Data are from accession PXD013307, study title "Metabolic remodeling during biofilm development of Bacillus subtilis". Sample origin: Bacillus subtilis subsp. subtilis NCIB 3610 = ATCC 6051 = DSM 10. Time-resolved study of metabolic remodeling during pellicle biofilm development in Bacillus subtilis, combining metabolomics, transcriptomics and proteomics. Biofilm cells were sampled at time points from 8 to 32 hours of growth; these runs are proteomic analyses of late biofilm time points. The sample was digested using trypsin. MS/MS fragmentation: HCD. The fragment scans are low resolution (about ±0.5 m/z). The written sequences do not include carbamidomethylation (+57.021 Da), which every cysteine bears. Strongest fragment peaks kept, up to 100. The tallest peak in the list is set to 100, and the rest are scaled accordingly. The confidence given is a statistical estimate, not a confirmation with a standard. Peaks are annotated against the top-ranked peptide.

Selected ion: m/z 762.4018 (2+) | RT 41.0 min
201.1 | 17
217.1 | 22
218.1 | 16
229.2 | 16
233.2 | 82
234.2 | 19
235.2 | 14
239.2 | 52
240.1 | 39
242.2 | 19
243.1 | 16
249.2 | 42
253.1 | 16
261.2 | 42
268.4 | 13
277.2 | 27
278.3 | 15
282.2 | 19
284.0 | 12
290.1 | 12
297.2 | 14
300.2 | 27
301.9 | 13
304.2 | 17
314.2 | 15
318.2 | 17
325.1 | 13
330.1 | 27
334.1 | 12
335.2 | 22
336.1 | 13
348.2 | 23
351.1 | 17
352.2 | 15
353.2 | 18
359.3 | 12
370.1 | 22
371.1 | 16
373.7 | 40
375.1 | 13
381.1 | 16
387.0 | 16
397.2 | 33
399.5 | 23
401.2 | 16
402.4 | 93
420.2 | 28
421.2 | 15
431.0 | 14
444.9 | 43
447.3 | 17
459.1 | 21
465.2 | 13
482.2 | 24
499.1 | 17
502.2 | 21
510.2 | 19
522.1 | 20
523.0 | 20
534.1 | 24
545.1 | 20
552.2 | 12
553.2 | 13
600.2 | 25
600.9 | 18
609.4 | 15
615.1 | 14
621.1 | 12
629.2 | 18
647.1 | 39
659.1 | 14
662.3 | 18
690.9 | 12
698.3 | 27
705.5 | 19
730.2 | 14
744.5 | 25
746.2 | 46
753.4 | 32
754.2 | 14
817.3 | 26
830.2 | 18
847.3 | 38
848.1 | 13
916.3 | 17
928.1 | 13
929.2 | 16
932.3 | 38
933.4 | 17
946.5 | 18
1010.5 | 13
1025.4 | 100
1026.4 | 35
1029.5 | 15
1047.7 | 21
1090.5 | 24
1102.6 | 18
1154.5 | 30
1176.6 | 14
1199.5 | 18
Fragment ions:
233.2 → a2
746.2 → y7
261.2 → b2
373.7 → y7 2+
647.1 → y6
847.3 → y8
753.4 → parent-H2O 2+
420.2 → y4
330.1 → b3-H2O
534.1 → y5
348.2 → b3
459.1 → b4-H2O
946.5 → y9
1176.6 → y11
659.1 → b6-H2O
Match: LFSETVTVLNGESK
ID confidence: 99%
PTMs: none; Error: +0.8 ppm; Bond coverage: 8 of 13; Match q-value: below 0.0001; Protein: Cytochrome c biogenesis protein ResB (resB, P35161); Location: 167-180; Species: Bacillus subtilis; Neutral mass: 1522.789 Da; Order not shown by the fragments: L1-F2, E4-T5, G11-K14